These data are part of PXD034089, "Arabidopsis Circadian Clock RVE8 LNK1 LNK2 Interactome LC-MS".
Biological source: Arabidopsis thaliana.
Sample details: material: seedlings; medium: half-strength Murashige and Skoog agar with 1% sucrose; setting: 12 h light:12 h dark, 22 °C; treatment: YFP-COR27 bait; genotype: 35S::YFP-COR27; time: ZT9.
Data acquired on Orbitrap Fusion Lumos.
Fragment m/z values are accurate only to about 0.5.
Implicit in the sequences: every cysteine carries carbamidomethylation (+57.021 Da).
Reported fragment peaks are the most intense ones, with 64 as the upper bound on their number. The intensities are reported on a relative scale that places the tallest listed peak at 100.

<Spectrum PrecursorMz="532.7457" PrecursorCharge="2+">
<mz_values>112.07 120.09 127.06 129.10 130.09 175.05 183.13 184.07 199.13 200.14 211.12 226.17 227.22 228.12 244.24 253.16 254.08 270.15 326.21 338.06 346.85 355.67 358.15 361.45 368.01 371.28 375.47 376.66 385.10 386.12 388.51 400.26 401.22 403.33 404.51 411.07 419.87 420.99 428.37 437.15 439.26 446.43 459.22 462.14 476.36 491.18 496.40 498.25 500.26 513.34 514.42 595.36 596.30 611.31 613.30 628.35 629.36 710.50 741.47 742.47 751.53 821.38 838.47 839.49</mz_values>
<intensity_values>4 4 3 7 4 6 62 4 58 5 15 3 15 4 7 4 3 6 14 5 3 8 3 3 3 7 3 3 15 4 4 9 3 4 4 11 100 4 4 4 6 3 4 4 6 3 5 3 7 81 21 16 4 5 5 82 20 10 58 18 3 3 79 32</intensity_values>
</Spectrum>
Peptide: LLPLY[+79.9663]AS[+79.9663]K, probability 99%
Molecular formula: C44H75N9O17P2; Precursor error: +1.2 ppm; Measured neutral mass: 1063.477 Da; Order taken from the database: S7-K8
Labelled peaks: 199.13 -> a2 | 227.22 -> b2 | 385.10 -> y3 | 386.12 -> y3 iso1 | 419.87 -> y6 2+ | 611.31 -> y4-NH3 | 628.35 -> y4 | 629.36 -> y4 iso1 | 741.47 -> y5 | 742.47 -> y5 iso1 | 751.53 -> b6 | 821.38 -> y6-NH3 | 838.47 -> y6 | 839.49 -> y6 iso1